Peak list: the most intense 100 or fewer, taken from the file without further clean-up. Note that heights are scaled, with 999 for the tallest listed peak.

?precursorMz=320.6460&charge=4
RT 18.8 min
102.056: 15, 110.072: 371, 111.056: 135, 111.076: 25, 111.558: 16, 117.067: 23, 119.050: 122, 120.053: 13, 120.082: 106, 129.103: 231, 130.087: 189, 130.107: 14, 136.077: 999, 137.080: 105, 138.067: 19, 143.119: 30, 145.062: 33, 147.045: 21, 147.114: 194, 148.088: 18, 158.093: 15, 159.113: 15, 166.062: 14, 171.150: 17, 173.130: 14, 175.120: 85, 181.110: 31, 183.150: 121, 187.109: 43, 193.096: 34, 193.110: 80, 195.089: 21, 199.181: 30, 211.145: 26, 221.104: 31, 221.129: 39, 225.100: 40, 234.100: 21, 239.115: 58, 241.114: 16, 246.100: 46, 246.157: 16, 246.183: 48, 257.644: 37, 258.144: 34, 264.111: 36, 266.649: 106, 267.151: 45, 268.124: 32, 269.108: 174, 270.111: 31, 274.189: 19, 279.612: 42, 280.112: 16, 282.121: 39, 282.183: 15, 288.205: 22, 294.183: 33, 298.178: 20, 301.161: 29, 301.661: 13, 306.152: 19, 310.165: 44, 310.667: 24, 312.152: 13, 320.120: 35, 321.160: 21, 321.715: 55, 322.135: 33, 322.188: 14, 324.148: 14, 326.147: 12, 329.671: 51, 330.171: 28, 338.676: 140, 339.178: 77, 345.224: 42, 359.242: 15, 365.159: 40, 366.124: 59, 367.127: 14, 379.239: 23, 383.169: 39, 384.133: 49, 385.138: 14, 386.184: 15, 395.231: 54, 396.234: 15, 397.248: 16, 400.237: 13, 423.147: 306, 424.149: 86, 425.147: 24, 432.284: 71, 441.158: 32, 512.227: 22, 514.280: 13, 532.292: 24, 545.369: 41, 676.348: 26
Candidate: HMN[Deamidated]GYGSHTFK
Assignment confidence: very high
Modifications: deamidation on N3; Cleavages seen: 9 of 10; Protein: Catalase (CAT, P04040); Position in protein: 211-221; Taxon: Homo sapiens
Matched peaks: y1 +K (147.114), y2 +F (294.183), y3 +T (395.231), y4 +H (532.292), y4(2+) (266.649), y5(2+) +S (310.165), y6 +G (676.348), y6(2+) (338.676), b2 +HM (269.108), b3 +N[Deamidated] (384.133), b4 +G (441.158), y1-H2O (129.103), y1-NH3 (130.087), y4-H2O (514.280), y4-H2O(2+) (257.644), y5-H2O(2+) (301.161), y6-H2O(2+) (329.671), b3-H2O (366.124), b4-H2O (423.147), a2 (241.114), int(GS-CO) (117.067), int(GS) (145.062), int(HT-H2O) (221.104), int(SH) (225.100), int(HT) (239.115), int(GSH-H2O) (264.111), int(GSH) (282.121), int(SHT) (326.147), int(GSHT) (383.169), int(HTF) (386.184), imm. H (110.072), imm. F (120.082), imm. Y (136.077), imm. H iso1 (111.076), y1-H2O iso1 (130.107), imm. Y iso1 (137.080), y4(2+) iso1 (267.151), b2 iso1 (270.111), y5-H2O(2+) iso1 (301.661), y5(2+) iso1 (310.667), y6-H2O(2+) iso1 (330.171), y6(2+) iso1 (339.178), b3-H2O iso1 (367.127), b3 iso1 (385.138), y3 iso1 (396.234), b4-H2O iso1 (424.149)

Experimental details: Source species: Homo sapiens. Proteolytic enzyme: trypsin. Fragmentation | HCD.